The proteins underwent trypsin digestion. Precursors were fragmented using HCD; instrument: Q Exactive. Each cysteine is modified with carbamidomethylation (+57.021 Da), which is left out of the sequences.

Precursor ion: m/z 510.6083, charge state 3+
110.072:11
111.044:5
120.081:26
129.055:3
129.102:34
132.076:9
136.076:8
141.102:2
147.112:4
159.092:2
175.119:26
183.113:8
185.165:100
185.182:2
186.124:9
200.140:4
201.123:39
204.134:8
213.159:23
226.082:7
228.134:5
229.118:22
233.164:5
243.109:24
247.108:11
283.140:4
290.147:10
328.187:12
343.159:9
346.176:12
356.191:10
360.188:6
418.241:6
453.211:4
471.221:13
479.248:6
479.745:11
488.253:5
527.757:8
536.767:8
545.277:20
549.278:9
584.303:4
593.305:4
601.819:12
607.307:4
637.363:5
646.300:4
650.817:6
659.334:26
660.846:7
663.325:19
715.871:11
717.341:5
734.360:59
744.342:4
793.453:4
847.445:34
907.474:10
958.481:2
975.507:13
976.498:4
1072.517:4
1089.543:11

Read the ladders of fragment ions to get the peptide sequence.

The uncharged mass of the precursor at m/z 510.6083 (3+) is 1528.803 Da.

The y ions, taken from the C-terminus, build up from water plus a proton (19.018):
y1 175.119: +156.101 = R
y2 290.147: +115.028 = D
y3 418.241: +128.094 = K
y4 549.278: +131.037 = M
y5 663.325: +114.047 = N
y6 734.360: +71.035 = A
y7 847.445: +113.085 = L/I
y8 975.507: +128.062 = Q
y9 1089.543: +114.036 = N
Spacing between the final y ion and MH+: 440.27 = an unread stretch

In the b series, reading runs from the N-terminus and begins at a proton (1.007):
b2 213.159: +212.152 = a gap, perhaps L/I + V
b3 328.187: +115.028 = D

From b 328.187, y 1089.543 and the neutral mass: 113.09 = L/I

That gives [gap 212.152]DLNQLANMKDR; these steps do not settle the rest. I and L are not distinguished.

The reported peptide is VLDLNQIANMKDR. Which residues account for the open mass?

VL accounts for the 212.152 gap (calc. 212.152).
The whole peptide comes to 1528.803 Da, against 1528.803 measured.

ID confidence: 99%
Peak annotations: {"175.12": "y1+", "185.17": "a2+", "200.14": "internal LN-CO", "201.12": "internal LD-CO", "213.16": "b2+", "228.13": "internal LN", "229.12": "internal LD", "243.11": "internal NQ", "290.15": "y2+", "328.19": "b3+", "343.16": "internal DLN", "356.19": "internal LNQ", "418.24": "y3+", "471.22": "internal DLNQ", "479.25": "y8-H2O++", "479.75": "y8-NH3++", "488.25": "y8++", "536.77": "y9-NH3++", "545.28": "y9++", "549.28": "y4+", "593.31": "y10-NH3++", "601.82": "y10++", "646.30": "y5-NH3+", "650.82": "y11-NH3++", "659.33": "y11++", "663.33": "y5+", "715.87": "y12++", "717.34": "y6-NH3+", "734.36": "y6+", "847.45": "y7+", "958.48": "y8-NH3+", "975.51": "y8+", "1072.52": "y9-NH3+", "1089.54": "y9+"}